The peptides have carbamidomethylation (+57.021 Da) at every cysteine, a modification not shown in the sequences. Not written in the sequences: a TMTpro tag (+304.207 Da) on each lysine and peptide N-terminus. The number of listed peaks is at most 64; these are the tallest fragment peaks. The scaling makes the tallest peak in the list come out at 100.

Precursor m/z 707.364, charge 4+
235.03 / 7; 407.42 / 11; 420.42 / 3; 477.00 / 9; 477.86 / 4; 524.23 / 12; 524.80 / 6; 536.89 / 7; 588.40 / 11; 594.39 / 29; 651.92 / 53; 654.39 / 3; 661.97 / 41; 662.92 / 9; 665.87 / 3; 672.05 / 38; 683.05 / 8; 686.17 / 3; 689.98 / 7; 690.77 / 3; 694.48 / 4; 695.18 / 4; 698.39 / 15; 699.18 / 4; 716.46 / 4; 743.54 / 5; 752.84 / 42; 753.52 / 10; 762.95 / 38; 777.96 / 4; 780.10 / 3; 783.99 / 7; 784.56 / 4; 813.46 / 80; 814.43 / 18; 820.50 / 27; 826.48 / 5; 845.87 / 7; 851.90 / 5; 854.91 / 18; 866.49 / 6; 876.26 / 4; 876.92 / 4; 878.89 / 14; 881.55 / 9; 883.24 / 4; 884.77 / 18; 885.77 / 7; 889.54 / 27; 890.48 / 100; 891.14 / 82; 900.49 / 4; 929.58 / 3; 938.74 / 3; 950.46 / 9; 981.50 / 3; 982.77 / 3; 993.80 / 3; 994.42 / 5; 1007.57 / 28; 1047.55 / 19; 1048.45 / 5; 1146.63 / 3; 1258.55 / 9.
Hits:
1) GDYKDN[+0.9840]SDFGAPHPQVQSVR, 99%
Backbone bonds with an ion: 11 of 19; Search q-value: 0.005; Source protein: Beta-crystallin B2 (Crybb2, P62696); Residues: 169-188; Protein's organism: Mus musculus
Peak identities: 716.46 (y6) | 813.46 (y7) | 407.42 (y7++) | 950.46 (y8) | 1047.55 (y9) | 524.23 (y9++) | 661.97 (y12++) | 762.95 (y14++) | 820.50 (y15++) | 536.89 (b4++) | 594.39 (b5++) | 651.92 (b6++) | 752.84 (b8++) | 826.48 (b9++) | 854.91 (b10++) | 890.48 (b11++) | 1007.57 (b13++) | 672.05 (b13+++) | 884.77 (b19+++) | 698.39 (y6-H2O) | 881.55 (b11-H2O++) | 588.40 (y5 or y11++) | 814.43 (y7 iso1) | 1048.45 (y9 iso1)

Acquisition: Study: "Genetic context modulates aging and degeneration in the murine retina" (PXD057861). The sample was prepared from Mus musculus. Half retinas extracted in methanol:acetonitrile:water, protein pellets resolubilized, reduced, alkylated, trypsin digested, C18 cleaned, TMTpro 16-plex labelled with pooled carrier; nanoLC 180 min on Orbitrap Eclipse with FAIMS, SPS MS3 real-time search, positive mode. Sample conditions: material: retina; mixed conditions: nine mouse strains at 4, 12 and 18 months, both sexes, plus pooled carrier channel. Protein cleavage by trypsin. MS/MS on Orbitrap Eclipse, fragmentation by CID. Fragment tolerance: 0.5 m/z.